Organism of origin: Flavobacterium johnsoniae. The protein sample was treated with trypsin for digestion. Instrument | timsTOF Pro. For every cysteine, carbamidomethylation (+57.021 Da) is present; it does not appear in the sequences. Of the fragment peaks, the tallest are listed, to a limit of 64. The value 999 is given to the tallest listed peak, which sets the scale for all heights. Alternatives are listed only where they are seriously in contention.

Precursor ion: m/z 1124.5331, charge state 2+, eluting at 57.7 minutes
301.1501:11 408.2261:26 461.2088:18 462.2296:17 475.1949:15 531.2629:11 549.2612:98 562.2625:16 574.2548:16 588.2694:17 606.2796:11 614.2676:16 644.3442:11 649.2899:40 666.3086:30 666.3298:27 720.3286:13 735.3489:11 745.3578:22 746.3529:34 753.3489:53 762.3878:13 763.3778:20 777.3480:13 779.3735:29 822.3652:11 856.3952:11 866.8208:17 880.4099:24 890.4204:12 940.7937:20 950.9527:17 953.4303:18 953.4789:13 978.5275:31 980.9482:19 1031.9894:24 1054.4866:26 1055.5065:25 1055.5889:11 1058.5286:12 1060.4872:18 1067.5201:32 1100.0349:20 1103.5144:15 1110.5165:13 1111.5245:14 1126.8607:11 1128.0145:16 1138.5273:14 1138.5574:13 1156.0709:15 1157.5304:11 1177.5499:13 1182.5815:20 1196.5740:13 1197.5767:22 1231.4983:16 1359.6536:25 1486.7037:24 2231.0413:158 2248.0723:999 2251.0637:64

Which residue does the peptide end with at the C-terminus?
Lysine [K].

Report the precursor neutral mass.
Multiplying (m/z − 1.00728) by 2 gives a neutral mass of 2247.052 Da.

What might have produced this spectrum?
ANYISGGVQYGANLSSGSNNFK (0.99)

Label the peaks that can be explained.
408.2261 is y3, 666.3298 is y6, 753.3489 is y7, 953.4789 is y9, 1067.5201 is y10, 1138.5574 is y11, 1486.7037 is y14, 1031.9894 is y20²⁺, 462.2296 is b4, 549.2612 is b5, 606.2796 is b6, 762.3878 is b8, 890.4204 is b9, 1110.5165 is b11, 649.2899 is y6-NH3, 735.3489 is y7-H2O, 822.3652 is y8-H2O, 1177.5499 is y12-H2O, 531.2629 is b5-H2O, 588.2694 is b6-H2O, 745.3578 is b8-NH3, 2248.0723 is p, 301.1501 is SGGV internal, 1111.5245 is b11+i

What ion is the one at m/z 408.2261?
m/z 408.2261 = y3; the last 3 residues (NFK), charge 1+.

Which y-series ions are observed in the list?
y3, y6, y7, y9, y10, y11, y14 and y20.

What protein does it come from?
Iron complex outermembrane recepter protein (SAMN05444388_101451, A0A1M5GK54), residues 180 to 201.

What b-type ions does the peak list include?
b4, b5, b6, b8, b9 and b11.